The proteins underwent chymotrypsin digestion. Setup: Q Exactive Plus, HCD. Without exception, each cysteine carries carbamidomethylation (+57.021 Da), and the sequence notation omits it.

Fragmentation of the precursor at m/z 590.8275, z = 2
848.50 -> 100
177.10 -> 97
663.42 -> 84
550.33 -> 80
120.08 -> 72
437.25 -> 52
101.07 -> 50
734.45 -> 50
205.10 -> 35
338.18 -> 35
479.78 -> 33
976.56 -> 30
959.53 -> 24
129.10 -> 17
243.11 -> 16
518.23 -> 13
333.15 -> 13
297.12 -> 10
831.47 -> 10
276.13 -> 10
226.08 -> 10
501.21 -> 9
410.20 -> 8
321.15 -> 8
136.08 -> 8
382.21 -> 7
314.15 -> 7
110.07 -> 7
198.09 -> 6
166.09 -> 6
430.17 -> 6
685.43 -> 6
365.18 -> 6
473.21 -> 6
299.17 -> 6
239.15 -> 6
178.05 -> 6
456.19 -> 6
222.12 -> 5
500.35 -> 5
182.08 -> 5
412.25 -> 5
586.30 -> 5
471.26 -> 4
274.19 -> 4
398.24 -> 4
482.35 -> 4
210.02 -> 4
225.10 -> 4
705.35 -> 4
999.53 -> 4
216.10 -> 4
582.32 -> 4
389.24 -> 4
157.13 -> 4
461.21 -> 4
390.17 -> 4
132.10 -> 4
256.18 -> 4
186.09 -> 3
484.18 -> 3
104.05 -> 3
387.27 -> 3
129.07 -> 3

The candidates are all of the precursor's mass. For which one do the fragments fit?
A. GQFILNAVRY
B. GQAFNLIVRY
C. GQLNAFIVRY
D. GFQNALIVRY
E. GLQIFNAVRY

GFQNALIVRY (D). How many b and y ions does each candidate match? 6 for A, 8 for B, 6 for C, 11 for D and 5 for E.

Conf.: confident, 99%
Assignments: Q immonium = 101.07, F immonium = 120.08, Y immonium = 136.08, a2 = 177.10, y1 = 182.08, int(NA) = 186.09, b2 = 205.10, int(QN) = 243.11, int(VR) = 256.18, int(FQ) = 276.13, int(NAL) = 299.17, int(QNA) = 314.15, y2-NH3 = 321.15, b3 = 333.15, y2 = 338.18, int(FQN) = 390.17, int(NALI) = 412.25, b4-NH3 = 430.17, y3 = 437.25, int(FQNA) = 461.21, int(LIVR) = 482.35, b5-NH3 = 501.21, b5 = 518.23, y4 = 550.33, y5 = 663.42, y6 = 734.45, y7-NH3 = 831.47, y7 = 848.50, y8-NH3 = 959.53, y8 = 976.56